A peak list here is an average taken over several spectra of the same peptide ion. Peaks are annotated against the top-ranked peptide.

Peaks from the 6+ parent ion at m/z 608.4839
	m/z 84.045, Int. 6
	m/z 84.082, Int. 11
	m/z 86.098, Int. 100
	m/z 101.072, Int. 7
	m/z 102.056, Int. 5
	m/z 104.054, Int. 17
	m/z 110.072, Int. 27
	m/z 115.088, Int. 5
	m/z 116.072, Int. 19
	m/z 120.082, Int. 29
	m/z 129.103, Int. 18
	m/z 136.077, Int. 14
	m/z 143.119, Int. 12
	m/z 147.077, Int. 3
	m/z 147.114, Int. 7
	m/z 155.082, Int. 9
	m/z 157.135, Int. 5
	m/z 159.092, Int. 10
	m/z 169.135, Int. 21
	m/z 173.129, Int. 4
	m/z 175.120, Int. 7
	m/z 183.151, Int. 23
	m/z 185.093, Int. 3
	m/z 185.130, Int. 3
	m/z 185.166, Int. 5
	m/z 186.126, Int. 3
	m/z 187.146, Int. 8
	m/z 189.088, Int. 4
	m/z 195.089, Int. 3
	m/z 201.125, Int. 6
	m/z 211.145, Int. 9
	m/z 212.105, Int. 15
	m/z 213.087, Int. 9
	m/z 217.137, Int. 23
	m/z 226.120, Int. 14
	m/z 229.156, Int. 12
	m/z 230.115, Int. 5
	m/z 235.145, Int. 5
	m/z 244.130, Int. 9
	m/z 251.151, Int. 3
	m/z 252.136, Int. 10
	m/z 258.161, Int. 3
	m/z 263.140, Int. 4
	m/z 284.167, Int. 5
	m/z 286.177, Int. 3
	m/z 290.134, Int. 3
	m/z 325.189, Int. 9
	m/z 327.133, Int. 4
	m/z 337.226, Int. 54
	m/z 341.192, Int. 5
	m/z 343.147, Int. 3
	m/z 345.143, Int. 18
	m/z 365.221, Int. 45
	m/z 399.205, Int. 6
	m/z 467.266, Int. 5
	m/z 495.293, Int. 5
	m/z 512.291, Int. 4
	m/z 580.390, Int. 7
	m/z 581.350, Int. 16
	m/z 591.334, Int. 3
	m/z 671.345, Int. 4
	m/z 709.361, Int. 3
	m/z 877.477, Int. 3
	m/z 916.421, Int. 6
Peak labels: 84.045: imm. E-18, 84.082: imm. K-17, 86.098: imm. L/I, 101.072: imm. Q, 102.056: imm. E, 104.054: imm. M, 110.072: imm. H, 120.082: imm. F, 129.103: y1-18, 147.114: y1, 189.088: b2, 284.167: y2, 286.177: internal TIA, 341.192: y3, 343.147: internal PNM, 671.345: y12-17^2, 916.421: y8
Likeliest peptide: STIFPNMIGLTIAVHN[+0.9840]GRQHVPVFVTDEMVGHK [possible, 50%] or STIFPN[+0.9840]MIGLTIAVHNGRQHVPVFVTDEMVGHK [unlikely, 10%]
Too few site-determining ions to place the modification firmly.

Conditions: Biological source: Escherichia coli. Ion dissociation was performed by HCD.